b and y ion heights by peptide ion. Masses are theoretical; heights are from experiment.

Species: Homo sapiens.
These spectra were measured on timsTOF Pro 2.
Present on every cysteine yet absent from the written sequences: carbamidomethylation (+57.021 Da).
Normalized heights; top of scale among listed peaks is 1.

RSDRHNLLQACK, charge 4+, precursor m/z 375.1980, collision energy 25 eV
<pre>
307.1435	1.000 [y2]
310.1653	0.328 [y5++]
326.6673	0.750 [b5++]
359.1674	0.391 [b3]
378.1806	0.156 [y3]
383.6888	0.922 [b6++]
440.2308	0.609 [b7++]
515.2685	0.688 [b4]
619.3232	0.453 [y5]
766.3703	0.359 [b6]
</pre>

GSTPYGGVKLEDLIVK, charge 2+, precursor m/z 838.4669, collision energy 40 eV
<pre>
246.1812	0.646 [y2]
359.2653	0.772 [y3]
472.3493	0.316 [y4]
587.3763	0.127 [y5]
716.4189	0.835 [y6]
719.3359	0.595 [b8]
829.5029	0.835 [y7]
847.4308	0.544 [b9]
957.5979	0.266 [y8]
960.5149	0.456 [b10]
1056.6664	0.544 [y9]
1089.5575	0.557 [b11]
1113.6877	0.127 [y10]
1170.7092	1.000 [y11]
1204.5845	0.316 [b12]
1317.6685	0.304 [b13]
1333.7726	0.253 [y12]
1430.7526	0.468 [b14]
1430.8253	0.139 [y13]
</pre>

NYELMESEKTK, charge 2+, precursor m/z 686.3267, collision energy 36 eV
<pre>
278.1135	0.356 [b2]
376.2554	0.192 [y3]
407.1561	1.000 [b3]
505.2980	0.329 [y4]
520.2402	0.918 [b4]
592.3301	0.685 [y5]
651.2807	0.301 [b5]
721.3727	0.685 [y6]
780.3232	0.137 [b6]
852.4131	0.822 [y7]
965.4972	0.671 [y8]
1094.5398	0.151 [y9]
</pre>

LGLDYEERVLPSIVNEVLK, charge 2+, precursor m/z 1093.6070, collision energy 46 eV
<pre>
488.3079	0.543 [y4]
602.3508	0.826 [y5]
701.4192	0.522 [y6]
814.5033	0.500 [y7]
998.5881	0.283 [y9]
1075.5419	0.457 [b9]
1111.6721	0.717 [y10]
1188.6259	0.674 [b10]
1210.7406	1.000 [y11]
1285.6787	0.217 [b11]
1495.8843	0.217 [y13]
</pre>

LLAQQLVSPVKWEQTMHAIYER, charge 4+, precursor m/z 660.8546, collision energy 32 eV
<pre>
467.2249	0.844 [y3]
651.3461	0.222 [y5]
732.3405	0.511 [y11++]
894.4485	0.267 [y14++]
919.4454	0.444 [y7]
937.9645	0.533 [y15++]
987.4987	0.578 [y16++]
1108.0701	1.000 [y18++]
1463.6736	0.267 [y11]
</pre>

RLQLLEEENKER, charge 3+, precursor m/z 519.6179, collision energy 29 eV
<pre>
273.6534	0.835 [y4++]
304.1616	0.835 [y2]
338.1747	0.835 [y5++]
398.2510	0.274 [b3]
432.2565	0.918 [y3]
467.2173	0.329 [y7++]
511.3351	0.781 [b4]
546.2994	1.000 [y4]
624.4191	0.137 [b5]
675.3420	0.575 [y5]
753.4617	0.356 [b6]
804.3846	0.616 [y6]
882.5043	0.274 [b7]
933.4272	0.274 [y7]
1011.5469	0.589 [b8]
</pre>

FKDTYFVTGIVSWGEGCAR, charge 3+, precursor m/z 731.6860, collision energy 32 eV
<pre>
401.6921	0.513 [b6++]
406.1867	0.275 [y3]
418.1794	0.363 [y7++]
461.6954	0.325 [y8++]
463.2082	0.125 [y4]
511.2296	0.538 [y9++]
530.2609	0.650 [b9++]
567.7717	0.513 [y10++]
586.8030	0.350 [b10++]
592.2508	0.137 [y5]
646.8062	0.262 [y12++]
649.2722	0.938 [y6]
655.3086	0.450 [b5]
679.8531	0.262 [b12++]
696.3405	0.288 [y13++]
802.3770	0.262 [b6]
835.3516	1.000 [y7]
901.4454	0.525 [b7]
922.3836	0.425 [y8]
959.4436	0.288 [y17++]
1002.4931	0.650 [b8]
1021.4520	0.300 [y9]
1023.4911	0.137 [y18++]
1059.5145	0.513 [b9]
1172.5986	0.462 [b10]
</pre>

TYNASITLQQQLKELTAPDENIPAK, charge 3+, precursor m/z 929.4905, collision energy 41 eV
<pre>
265.1183	0.239 [b2]
315.2027	0.744 [y3]
379.1612	1.000 [b3]
428.2867	0.239 [y4]
442.2296	0.359 [y8++]
450.1983	0.188 [b4]
477.7482	0.487 [y9++]
528.2720	0.188 [y10++]
537.2303	0.231 [b5]
542.3297	0.367 [y5]
650.3144	0.350 [b6]
671.3723	0.085 [y6]
713.3828	0.393 [y13++]
769.9249	0.231 [y14++]
786.3992	0.419 [y7]
809.9254	0.085 [b14++]
833.9542	0.197 [y15++]
864.4462	0.188 [b8]
883.4520	0.111 [y8]
954.4891	0.205 [y9]
962.0128	0.188 [y17++]
992.5048	0.111 [b9]
1018.5547	0.385 [y18++]
1055.5367	0.308 [y10]
1058.5497	0.299 [b19++]
1069.0786	0.735 [y19++]
1125.6206	0.479 [y20++]
1168.6208	0.197 [y11]
1169.1366	0.649 [y21++]
1204.6552	0.094 [y22++]
1236.6345	0.085 [b22++]
1261.6766	0.410 [y23++]
1297.6635	0.171 [y12]
1361.7059	0.188 [b12]
1425.7584	0.248 [y13]
</pre>

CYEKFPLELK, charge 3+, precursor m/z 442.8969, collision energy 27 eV
<pre>
260.1969	1.000 [y2]
324.1013	0.446 [b2]
389.2395	0.154 [y3]
413.1836	0.569 [b6++]
453.1439	0.400 [b3]
502.3235	0.415 [y4]
581.2388	0.338 [b4]
583.8264	0.708 [y9++]
599.3763	0.554 [y5]
728.3073	0.338 [b5]
746.4447	0.861 [y6]
</pre>

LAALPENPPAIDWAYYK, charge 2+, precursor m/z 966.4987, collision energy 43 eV
<pre>
256.1656	0.405 [b3]
310.1761	0.337 [y2]
369.2496	0.395 [b4]
466.3024	0.358 [b5]
473.2395	0.053 [y3]
544.2766	0.268 [y4]
595.3450	0.290 [b6]
709.3879	0.284 [b7]
730.3559	0.726 [y5]
806.4407	0.053 [b8]
845.3828	0.247 [y6]
903.4935	0.221 [b9]
958.4669	0.053 [y7]
1029.5040	0.284 [y8]
1126.5568	0.263 [y9]
1202.6416	0.184 [b12]
1223.6095	1.000 [y10]
1337.6525	0.274 [y11]
1388.7208	0.147 [b13]
1459.7579	0.153 [b14]
1466.6951	0.142 [y12]
1563.7478	0.521 [y13]
</pre>